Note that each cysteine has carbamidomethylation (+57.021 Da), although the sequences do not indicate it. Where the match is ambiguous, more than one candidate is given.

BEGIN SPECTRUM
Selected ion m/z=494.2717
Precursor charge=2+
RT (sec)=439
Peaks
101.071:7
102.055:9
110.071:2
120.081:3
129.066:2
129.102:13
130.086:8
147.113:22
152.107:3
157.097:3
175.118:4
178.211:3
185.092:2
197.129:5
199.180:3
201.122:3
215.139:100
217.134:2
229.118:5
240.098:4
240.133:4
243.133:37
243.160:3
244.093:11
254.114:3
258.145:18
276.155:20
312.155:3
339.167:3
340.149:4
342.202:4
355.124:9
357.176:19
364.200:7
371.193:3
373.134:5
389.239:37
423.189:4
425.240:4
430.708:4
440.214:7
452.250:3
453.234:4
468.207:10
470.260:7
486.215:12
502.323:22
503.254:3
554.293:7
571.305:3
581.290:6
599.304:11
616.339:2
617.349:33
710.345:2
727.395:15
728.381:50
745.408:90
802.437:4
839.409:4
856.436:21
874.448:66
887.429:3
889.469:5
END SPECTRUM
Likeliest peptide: LEQDILEK, probable, 90%; IEQDLLEK, outside chance, 10%
Modified residues: none; Chemical formula: C43H74N10O16; Backbone bonds with an ion: 7 of 7; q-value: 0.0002; Neutral mass: 986.529 Da
Peak assignments for the leading candidate: immonium Q 101.07 | immonium E 102.06 | y1-H2O 129.10 | y1-NH3 130.09 | y1 147.11 | int. DI-CO 201.12 | a2 215.14 | int. DI 229.12 | b2 243.13 | int. QD 244.09 | y2-H2O 258.15 | y2 276.16 | int. DIL 342.20 | int. EQD-H2O 355.12 | int. QDI 357.18 | y6-H2O^2+ 364.20 | b3 371.19 | int. EQD 373.13 | y3 389.24 | b4-H2O 468.21 | int. QDIL 470.26 | b4 486.22 | y4 502.32 | a5 571.31 | b5-H2O 581.29 | b5 599.30 | y5 617.35 | y6-H2O 727.40 | y6-NH3 728.38 | y6 745.41 | y7-H2O 856.44 | y7 874.45

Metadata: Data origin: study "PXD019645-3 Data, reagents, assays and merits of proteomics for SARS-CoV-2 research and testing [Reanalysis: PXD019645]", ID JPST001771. Experimental condition: material: cells. Peptides were produced with trypsin as the protease. Instrument = Orbitrap Fusion Lumos.